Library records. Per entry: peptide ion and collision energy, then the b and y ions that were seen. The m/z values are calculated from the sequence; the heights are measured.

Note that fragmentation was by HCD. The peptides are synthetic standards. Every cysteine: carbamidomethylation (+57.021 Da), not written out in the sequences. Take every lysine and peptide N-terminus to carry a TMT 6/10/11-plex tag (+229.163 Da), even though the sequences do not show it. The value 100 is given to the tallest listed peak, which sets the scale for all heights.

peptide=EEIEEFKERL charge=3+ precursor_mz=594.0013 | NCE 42
132.102 5 y_1
288.203 32 y_2
359.213 41 b_1
417.246 7 y_3
461.290 22 y_5++
488.255 100 b_2
525.811 22 y_6++
590.332 19 y_7++
601.339 53 b_3
646.874 12 y_8++
682.379 22 b_7++
711.396 15 y_9++
730.382 49 b_4
746.900 34 b_8++
774.503 5 y_4
859.425 40 b_5
921.572 4 y_5
1006.493 11 b_6
1050.615 5 y_6
1179.657 9 y_7
1292.741 4 y_8

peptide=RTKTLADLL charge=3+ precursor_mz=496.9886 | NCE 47
132.102 94 y_1
193.639 14 b_1++
244.163 4 b_2++
245.186 16 y_2
386.271 24 b_1
422.792 10 b_3++
473.316 47 b_4++
487.319 39 b_2
501.823 4 y_7++
529.858 47 b_5++
544.334 67 y_5
565.377 45 b_6++
622.890 100 b_7++
945.625 4 b_4

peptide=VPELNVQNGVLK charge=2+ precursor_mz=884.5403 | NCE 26
329.239 100 b_1
376.276 21 y_1
489.360 14 y_2
555.334 8 b_3
645.450 7 y_4
668.418 7 b_4
720.425 53 y_11++
759.493 10 y_5
782.461 5 b_5
881.529 9 b_6
887.551 14 y_6
986.620 5 y_7
1009.588 5 b_7
1100.662 8 y_8
1123.631 3 b_8
1180.652 3 b_9
1213.747 7 y_9
1279.721 7 b_10
1342.789 2 y_10
1392.805 10 b_11
1439.842 95 y_11

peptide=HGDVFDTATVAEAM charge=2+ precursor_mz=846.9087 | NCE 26
150.058 5 y_1
221.095 21 y_2
350.138 5 y_3
367.229 5 b_1
421.175 11 y_4
501.248 26 b_7++
520.244 5 y_5
536.767 32 b_8++
539.278 5 b_3
587.291 100 b_9++
636.825 29 b_10++
638.346 5 b_4
672.343 92 b_11++
736.865 79 b_12++
772.383 26 b_13++
785.414 8 b_5
900.441 13 b_6
1001.489 8 b_7
1072.526 18 b_8
1173.574 13 b_9
1272.642 11 b_10
1343.679 8 b_11

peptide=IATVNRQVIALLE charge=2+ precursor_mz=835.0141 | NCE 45
148.060 29 y_1
261.145 35 y_2
343.254 100 b_1
414.291 64 b_2
442.779 70 b_6++
506.809 44 b_7++
515.339 98 b_3
556.343 68 b_8++
612.885 54 b_9++
614.407 76 b_4
648.404 29 b_10++
704.945 8 b_11++
728.450 46 b_5
884.552 14 b_6
1111.678 14 b_8
1224.763 9 b_9
1255.737 6 y_11
1295.800 6 b_10
1326.774 12 y_12

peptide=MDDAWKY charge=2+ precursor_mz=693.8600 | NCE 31
182.081 4 y_1
361.211 17 b_1
476.238 43 b_2
539.339 20 y_2
591.265 100 b_3
603.323 54 b_6++
662.302 18 b_4
725.418 23 y_3
796.456 85 y_4
848.381 29 b_5
911.482 40 y_5
1026.509 30 y_6

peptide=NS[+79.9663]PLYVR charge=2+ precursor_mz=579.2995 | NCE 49
175.119 100 y_1
274.187 13 y_2
344.213 36 b_1
437.251 10 y_3
511.211 4 b_2
550.335 3 y_4
647.388 20 y_5
721.348 2 b_4

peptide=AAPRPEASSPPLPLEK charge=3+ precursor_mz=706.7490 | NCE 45
301.207 41 b_1
313.203 16 b_4++
361.729 4 b_5++
372.244 72 b_2
376.276 89 y_1
426.250 19 b_6++
461.769 4 b_7++
469.297 5 b_3
505.318 62 y_2
548.801 29 b_9++
597.327 18 b_10++
618.402 36 y_3
625.398 8 b_4
645.854 7 b_11++
702.396 4 b_12++
715.455 100 y_4
828.539 8 y_5
851.494 12 b_6
925.592 10 y_6
1009.563 8 b_8
1022.645 4 y_7
1096.595 21 b_9

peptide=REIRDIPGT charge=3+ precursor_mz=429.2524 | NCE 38
193.639 13 b_1++
258.161 15 b_2++
274.140 18 y_3
314.703 5 b_3++
386.222 3 y_7++
386.271 8 b_1
387.224 21 y_4
392.753 38 b_4++
450.267 100 b_5++
506.809 5 b_6++
515.314 8 b_2
628.398 5 b_3
658.352 5 y_6
900.479 3 y_8

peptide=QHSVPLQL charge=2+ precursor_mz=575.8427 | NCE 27
260.160 31 y_2
341.198 23 b_4++
358.229 3 b_1
373.245 3 y_3
389.724 13 b_5++
446.266 27 b_6++
470.297 77 y_4
495.288 6 b_2
510.295 55 b_7++
569.366 2 y_5
582.320 15 b_3
681.388 100 b_4
778.441 1 b_5
891.525 17 b_6

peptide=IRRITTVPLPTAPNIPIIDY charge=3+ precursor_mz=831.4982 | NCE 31
182.081 8 y_1
297.108 16 y_2
410.192 10 y_3
535.356 2 b_7++
620.329 33 y_5
640.424 13 b_9++
733.413 2 y_6
739.474 5 b_11++
774.993 50 b_12++
880.541 79 b_14++
937.083 100 b_15++
944.509 3 y_8
985.609 2 b_16++
1042.151 46 b_17++
1098.693 7 b_18++
1156.207 6 b_19++

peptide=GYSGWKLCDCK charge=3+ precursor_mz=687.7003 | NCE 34
287.192 18 b_1
376.276 45 y_1
450.255 18 b_2
536.306 100 y_2
569.326 36 b_6++
594.308 9 b_4
625.869 27 b_7++
641.357 18 y_6++
651.333 9 y_3
705.884 9 b_8++
762.907 27 y_8++
763.397 100 b_9++
806.423 18 y_9++
811.364 18 y_4
924.448 18 y_5